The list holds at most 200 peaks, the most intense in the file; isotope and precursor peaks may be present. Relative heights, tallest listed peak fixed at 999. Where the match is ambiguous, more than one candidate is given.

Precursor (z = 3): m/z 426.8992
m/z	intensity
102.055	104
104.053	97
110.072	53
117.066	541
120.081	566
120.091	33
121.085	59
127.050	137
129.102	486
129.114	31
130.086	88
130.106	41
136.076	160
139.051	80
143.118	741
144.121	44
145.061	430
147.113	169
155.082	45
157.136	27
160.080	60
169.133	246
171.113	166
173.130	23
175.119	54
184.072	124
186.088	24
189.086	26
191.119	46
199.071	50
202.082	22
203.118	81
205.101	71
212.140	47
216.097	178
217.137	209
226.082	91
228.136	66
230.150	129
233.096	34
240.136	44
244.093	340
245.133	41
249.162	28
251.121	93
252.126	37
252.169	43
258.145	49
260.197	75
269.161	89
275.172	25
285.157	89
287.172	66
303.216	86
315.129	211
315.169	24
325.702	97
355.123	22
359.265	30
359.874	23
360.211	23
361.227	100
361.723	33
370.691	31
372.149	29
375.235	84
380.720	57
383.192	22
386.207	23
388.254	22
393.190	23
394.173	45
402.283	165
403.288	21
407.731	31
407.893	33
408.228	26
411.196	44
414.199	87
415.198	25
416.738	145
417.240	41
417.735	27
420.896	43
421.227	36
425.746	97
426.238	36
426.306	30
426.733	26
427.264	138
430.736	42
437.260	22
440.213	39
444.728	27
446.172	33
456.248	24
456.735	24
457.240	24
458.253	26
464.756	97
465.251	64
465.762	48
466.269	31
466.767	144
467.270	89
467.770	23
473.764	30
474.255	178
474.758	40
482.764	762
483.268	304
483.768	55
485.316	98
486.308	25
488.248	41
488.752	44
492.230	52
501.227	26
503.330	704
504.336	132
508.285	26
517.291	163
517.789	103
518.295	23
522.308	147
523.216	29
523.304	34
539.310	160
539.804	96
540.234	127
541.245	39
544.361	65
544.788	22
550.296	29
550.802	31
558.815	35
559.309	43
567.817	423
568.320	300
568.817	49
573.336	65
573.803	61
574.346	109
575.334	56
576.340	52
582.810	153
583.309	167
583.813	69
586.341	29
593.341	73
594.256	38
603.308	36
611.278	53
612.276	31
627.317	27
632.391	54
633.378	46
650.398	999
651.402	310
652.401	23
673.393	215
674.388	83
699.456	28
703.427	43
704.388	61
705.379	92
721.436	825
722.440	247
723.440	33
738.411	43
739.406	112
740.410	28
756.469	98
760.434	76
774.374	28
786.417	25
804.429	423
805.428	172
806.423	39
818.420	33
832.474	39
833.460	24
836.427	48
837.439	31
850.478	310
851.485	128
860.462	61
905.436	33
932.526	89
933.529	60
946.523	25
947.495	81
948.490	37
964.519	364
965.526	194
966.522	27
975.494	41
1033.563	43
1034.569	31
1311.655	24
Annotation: 147.113 [y1 +K], 303.216 [y2 +R], 402.283 [y3 +V], 503.330 [y4 +T], 252.169 [y4++], 650.398 [y5 +F], 325.702 [y5++], 721.436 [y6 +A], 850.478 [y7 +E], 964.519 [y8 +N], 482.764 [y8++], 539.310 [y9++ +I], 359.874 [y9+++], 567.817 [y10++ +G], 407.893 [y11+++ +S], 145.061 [b2 +GS], 202.082 [b3 +G], 315.169 [b4 +I], 129.102 [y1-H2O], 130.086 [y1-NH3], 485.316 [y4-H2O], 486.308 [y4-NH3], 632.391 [y5-H2O], 633.378 [y5-NH3], 703.427 [y6-H2O], 832.474 [y7-H2O], 833.460 [y7-NH3], 416.738 [y7-H2O++], 947.495 [y8-NH3], 473.764 [y8-H2O++], 474.255 [y8-NH3++], 558.815 [y10-H2O++], 559.309 [y10-NH3++], 127.050 [b2-H2O], 184.072 [b3-H2O], 411.196 [b5-H2O], 611.278 [b7-H2O], 117.066 [a2], 287.172 [a4], 420.896 [precursor-H2O+++], 143.118 [internal GI-CO], 171.113 [internal GI], 216.097 [internal NE-CO], 226.082 [internal NE-H2O], 228.136 [internal IN], 240.136 [internal SGI-H2O], 244.093 [internal NE], 258.145 [internal SGI], 285.157 [internal GIN], 315.129 [internal NEA], 414.199 [internal GINE], 102.055 [imm. E], 120.081 [imm. F], 129.114 [imm. R], 121.085 [imm. F 13C], 130.106 [y1-H2O 13C], 144.121 [internal GI-CO 13C], 360.211 [y9+++ 13C], 403.288 [y3 13C], 408.228 [y11+++ 13C], 415.198 [internal GINE 13C], 417.240 [y7-H2O++ 13C], 421.227 [precursor-H2O+++ 13C], 474.758 [y8-NH3++ 13C], 483.268 [y8++ 13C], 483.768 [y8++ 13C2], 504.336 [y4 13C], 568.320 [y10++ 13C], 568.817 [y10++ 13C2], 612.276 [b7-H2O 13C], 651.402 [y5 13C], 652.401 [y5 13C2], 722.440 [y6 13C], 723.440 [y6 13C2], 851.485 [y7 13C], 948.490 [y8-NH3 13C], 965.526 [y8 13C], 966.522 [y8 13C2]
Suggested sequence: GSGINEAFTVRK
ID confidence: confident
Mods: none
Theoretical neutral mass: 1277.6728 Da
Bond coverage: 11 of 11
Source protein: Large ribosomal subunit protein bL19 (rplS, B2UM93)
Protein's organism: Akkermansia muciniphila

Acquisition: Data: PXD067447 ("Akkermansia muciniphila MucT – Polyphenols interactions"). Material from Akkermansia muciniphila ATCC BAA-835 was analysed. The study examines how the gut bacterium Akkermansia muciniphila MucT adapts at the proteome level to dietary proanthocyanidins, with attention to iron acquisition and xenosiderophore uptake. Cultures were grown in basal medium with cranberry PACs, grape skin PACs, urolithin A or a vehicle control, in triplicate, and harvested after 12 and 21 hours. Conditions of this sample: strain: MucT (ATCC BAA-835); material: cells; medium: basal medium; treatment: vehicle control; time: 12 h. Proteins were proteolysed with trypsin. The instrument in this experiment was Orbitrap Exploris 480; ions were fragmented by HCD.